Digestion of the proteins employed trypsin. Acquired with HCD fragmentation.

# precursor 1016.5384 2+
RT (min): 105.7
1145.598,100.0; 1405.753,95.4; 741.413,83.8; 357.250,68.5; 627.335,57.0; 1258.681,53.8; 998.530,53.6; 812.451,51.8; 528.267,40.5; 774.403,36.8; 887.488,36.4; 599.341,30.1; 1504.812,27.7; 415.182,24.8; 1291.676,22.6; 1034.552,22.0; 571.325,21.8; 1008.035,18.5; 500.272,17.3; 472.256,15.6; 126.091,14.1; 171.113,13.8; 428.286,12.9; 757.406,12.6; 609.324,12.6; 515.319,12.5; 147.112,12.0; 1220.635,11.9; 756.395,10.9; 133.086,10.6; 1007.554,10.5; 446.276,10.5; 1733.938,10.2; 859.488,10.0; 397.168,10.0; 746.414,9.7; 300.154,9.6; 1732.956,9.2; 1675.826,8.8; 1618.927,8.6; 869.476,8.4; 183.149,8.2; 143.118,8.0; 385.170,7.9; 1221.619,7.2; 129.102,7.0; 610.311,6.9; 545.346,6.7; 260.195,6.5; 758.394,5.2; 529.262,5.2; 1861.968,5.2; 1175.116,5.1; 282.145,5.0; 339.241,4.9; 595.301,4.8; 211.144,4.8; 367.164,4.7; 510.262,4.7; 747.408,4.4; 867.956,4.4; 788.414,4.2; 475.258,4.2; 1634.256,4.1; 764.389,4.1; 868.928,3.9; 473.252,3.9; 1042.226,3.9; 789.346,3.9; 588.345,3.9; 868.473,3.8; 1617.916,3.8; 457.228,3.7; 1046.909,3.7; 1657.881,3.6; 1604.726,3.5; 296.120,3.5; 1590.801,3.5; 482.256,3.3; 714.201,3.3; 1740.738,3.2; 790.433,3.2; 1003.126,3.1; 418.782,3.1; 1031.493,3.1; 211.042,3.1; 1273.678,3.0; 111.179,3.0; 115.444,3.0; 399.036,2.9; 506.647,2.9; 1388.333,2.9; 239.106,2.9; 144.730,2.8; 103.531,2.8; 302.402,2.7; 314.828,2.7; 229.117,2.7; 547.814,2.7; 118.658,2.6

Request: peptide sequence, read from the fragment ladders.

The 2+ precursor at m/z 1016.5384 corresponds to a neutral mass of 2031.062 Da.

The y series is read from the C-terminus and starts from water plus a proton (19.018):
y1 147.112: +128.094 = K
y2 260.195: +113.083 = L/I
y3 357.250: +97.055 = P
y4 428.286: +71.036 = A
y5 515.319: +87.033 = S
y7 741.413: +226.094 = perhaps E + P (order unknown)
y8 812.451: +71.038 = A
y9 998.530: +186.079 = W
y10 1145.598: +147.068 = F
y11 1258.681: +113.083 = L/I
y12 1405.753: +147.072 = F
y13 1504.812: +99.059 = V
y14 1617.916: +113.104 = L/I
y16 1861.968: +244.052 = perhaps D + E (order unknown)
From the last y ion up to MH+: 170.10 = perhaps A + V, or G + L/I (order unknown)

b series, read from the N-terminus, starting from a proton (1.007):
b(n) 171.113: +170.106 = perhaps A + V, or G + L/I (order unknown)
b(n) 300.154: +129.041 = E
b(n) 415.182: +115.028 = D
b(n) 528.267: +113.085 = L/I
b(n) 627.335: +99.068 = V
b(n) 774.403: +147.068 = F
b(n) 887.488: +113.085 = L/I
b(n) 1034.552: +147.064 = F
b(n) 1220.635: +186.083 = W
b(n) 1291.676: +71.041 = A
b(n) 1675.826: +384.150 = a gap, left open
Gap between the last b ion and the whole peptide (MH+, less water): 338.23 = a gap, left open

Sequence with mass gaps: [170.106 Da]EDLVFLFWA[226.094 Da]SAPLK. L is written for L/I.

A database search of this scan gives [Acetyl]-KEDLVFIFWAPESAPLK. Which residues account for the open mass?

170.106 Da is [Acetyl]-K, whose residues add up to 170.106.
226.094 Da is PE, whose residues add up to 226.095.
Calculated mass 2031.072 Da; observed 2031.062 Da.

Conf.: 99%
Interpreted peaks:
- 147.112: y1
- 260.195: y2
- 357.250: y3
- 428.286: y4
- 515.319: y5
- 741.413: y7
- 812.451: y8
- 998.530: y9
- 1145.598: y10
- 1258.681: y11
- 1405.753: y12
- 1504.812: y13
- 1617.916: y14
- 1861.968: y16
- 171.113: b1
- 300.154: b2
- 415.182: b3
- 528.267: b4
- 627.335: b5
- 774.403: b6
- 887.488: b7
- 1034.552: b8
- 1220.635: b9
- 1291.676: b10
- 1675.826: b14
- 129.102: y1-H2O
- 339.241: y3-H2O
- 282.145: b2-H2O
- 397.168: b3-H2O
- 609.324: b5-H2O
- 610.311: b5-NH3
- 756.395: b6-H2O
- 869.476: b7-H2O
- 143.118: a1
- 500.272: a4
- 599.341: a5
- 746.414: a6
- 859.488: a7
- 1008.035: precursor-NH3^2+
- 183.149: internal-PL-CO
- 211.144: internal-PL
- 229.117: internal-DL
- 385.170: internal-APES
- 457.228: internal-EDLV
- 475.258: internal-DLVF